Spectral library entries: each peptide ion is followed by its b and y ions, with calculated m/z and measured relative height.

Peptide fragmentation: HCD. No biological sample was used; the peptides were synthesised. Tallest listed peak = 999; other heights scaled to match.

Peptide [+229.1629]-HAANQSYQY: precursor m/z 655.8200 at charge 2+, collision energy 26
310.1397 250 y2
376.2061 270 b5²⁺
419.7221 549 b6²⁺
473.2031 90 y3
501.2538 230 b7²⁺
509.3033 150 b3
565.2830 759 b8²⁺
623.3463 160 b4
751.4048 430 b5
838.4369 659 b6
1001.5002 999 b7
1129.5588 120 b8

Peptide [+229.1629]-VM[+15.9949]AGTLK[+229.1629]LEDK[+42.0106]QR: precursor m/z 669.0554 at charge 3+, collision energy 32
175.1190 370 y1
303.1775 30 y2
329.2386 350 b1
473.2831 999 y3
476.2740 60 b2
588.3100 130 y4
588.3647 100 b7²⁺
594.3509 70 y7²⁺
644.9068 140 b8²⁺
650.8929 180 y8²⁺
701.4168 30 y9²⁺
709.4281 180 b9²⁺
717.3526 70 y5
729.9275 120 y10²⁺
765.4460 200 y11²⁺
766.9415 559 b10²⁺
830.4366 110 y6
838.9637 120 y12²⁺
851.9943 80 b11²⁺
916.0236 90 b12²⁺

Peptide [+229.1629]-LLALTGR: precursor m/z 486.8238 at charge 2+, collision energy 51
175.1190 609 y1
232.1404 170 y2
333.1881 110 y3
343.2543 999 b1
446.2722 60 y4
456.3383 999 b2
517.3093 90 y5
527.3754 659 b3
630.3933 80 y6
640.4595 40 b4

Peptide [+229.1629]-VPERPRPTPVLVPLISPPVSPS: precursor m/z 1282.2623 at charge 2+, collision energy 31
203.1026 50 y2
329.2386 150 b1
486.2558 40 y5
555.3340 60 b3
583.3086 999 y6
670.3406 150 y7
711.4351 110 b4
785.9852 110 b12²⁺
891.0536 140 b14²⁺
947.5956 270 b15²⁺
964.5890 80 b6
991.1116 260 b16²⁺
993.5615 140 y10
1005.0989 390 y19²⁺
1039.6381 50 b17²⁺
1088.1644 40 b18²⁺
1118.1466 130 y21²⁺
1137.6986 170 b19²⁺
1181.2146 250 b20²⁺
1229.7410 60 b21²⁺

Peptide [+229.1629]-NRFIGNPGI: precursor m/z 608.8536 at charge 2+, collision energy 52
132.1019 151 y1
189.1234 273 y2
286.1761 999 y3
344.2131 999 b1
380.7370 91 b4²⁺
409.2477 182 b5²⁺
466.2692 273 b6²⁺
500.3142 545 b2
543.3063 91 b8²⁺
647.3827 91 b3
760.4667 61 b4
817.4882 212 b5
931.5311 242 b6

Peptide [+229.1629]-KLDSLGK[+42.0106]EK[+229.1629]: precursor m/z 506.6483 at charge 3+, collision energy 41
337.2077 10 b4²⁺
338.2156 50 y3²⁺
376.2757 749 y1
471.3492 200 b2
505.3183 999 y2
586.3762 589 b3
673.4082 350 b4
675.4238 150 y3
732.4453 430 y4
786.4922 50 b5
843.5137 60 b6

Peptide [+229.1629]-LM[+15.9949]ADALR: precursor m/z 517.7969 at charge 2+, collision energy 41
175.1190 999 y1
288.2030 50 y2
343.2543 200 b1
359.2401 869 y3
474.2671 40 y4
490.2897 40 b2
545.3042 130 y5
676.3537 70 b4
747.3909 40 b5